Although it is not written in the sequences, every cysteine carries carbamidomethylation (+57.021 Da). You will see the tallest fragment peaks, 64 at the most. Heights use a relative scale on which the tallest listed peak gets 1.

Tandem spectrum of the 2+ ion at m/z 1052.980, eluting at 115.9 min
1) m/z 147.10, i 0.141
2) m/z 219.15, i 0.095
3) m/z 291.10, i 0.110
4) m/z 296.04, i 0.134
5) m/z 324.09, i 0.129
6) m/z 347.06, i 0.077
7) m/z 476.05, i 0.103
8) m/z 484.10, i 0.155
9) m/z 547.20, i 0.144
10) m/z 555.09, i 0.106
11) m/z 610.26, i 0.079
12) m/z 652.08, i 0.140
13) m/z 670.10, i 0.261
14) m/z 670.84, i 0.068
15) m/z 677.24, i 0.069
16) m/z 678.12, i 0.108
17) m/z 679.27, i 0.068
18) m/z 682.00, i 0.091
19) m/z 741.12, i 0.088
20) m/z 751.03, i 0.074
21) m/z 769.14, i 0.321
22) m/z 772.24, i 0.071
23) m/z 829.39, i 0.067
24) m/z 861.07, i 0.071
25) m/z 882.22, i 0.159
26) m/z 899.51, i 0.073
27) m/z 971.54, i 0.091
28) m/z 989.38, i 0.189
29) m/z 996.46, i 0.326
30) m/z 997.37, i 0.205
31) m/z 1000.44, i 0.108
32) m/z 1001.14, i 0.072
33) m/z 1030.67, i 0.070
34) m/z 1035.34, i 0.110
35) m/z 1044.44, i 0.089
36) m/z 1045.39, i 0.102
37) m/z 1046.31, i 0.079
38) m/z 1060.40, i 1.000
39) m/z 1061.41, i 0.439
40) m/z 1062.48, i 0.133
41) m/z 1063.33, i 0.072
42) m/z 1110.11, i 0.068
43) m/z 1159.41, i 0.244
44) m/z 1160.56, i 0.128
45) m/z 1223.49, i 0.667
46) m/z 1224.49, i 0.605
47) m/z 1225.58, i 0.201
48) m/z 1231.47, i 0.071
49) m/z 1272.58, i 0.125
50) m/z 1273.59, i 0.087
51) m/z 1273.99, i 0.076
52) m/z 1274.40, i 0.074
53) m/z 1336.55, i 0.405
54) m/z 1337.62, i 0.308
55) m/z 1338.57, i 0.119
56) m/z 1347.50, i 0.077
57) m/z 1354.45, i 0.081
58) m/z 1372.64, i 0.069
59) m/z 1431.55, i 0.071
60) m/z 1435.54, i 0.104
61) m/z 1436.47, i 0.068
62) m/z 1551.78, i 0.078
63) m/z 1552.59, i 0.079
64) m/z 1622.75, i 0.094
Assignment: CYCADVIYPM[+15.9949]AVVATAER - 99%
Bonds covered: 9 of 17 | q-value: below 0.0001 | Neutral mass: 2103.945 Da
Assignments:
476.05 y4
547.20 y5
1060.40 y10
1223.49 y11
1336.55 y12
1435.54 y13
324.09 b2
484.10 b3
555.09 b4
670.10 b5
769.14 b6
882.22 b7
1045.39 b8
652.08 b5-H2O
751.03 b6-H2O
296.04 a2
741.12 a6
1431.55 a12
1046.31 b8 13C
1061.41 y10 13C
1224.49 y11 13C
1337.62 y12 13C
1436.47 y13 13C

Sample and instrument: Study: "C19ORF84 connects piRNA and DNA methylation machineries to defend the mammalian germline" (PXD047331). The sample originates from Mus musculus. The digesting enzyme was trypsin. Mass spectrometer: Orbitrap Fusion Lumos. Fragmentation method: HCD. Fragment tolerance: 0.5 m/z.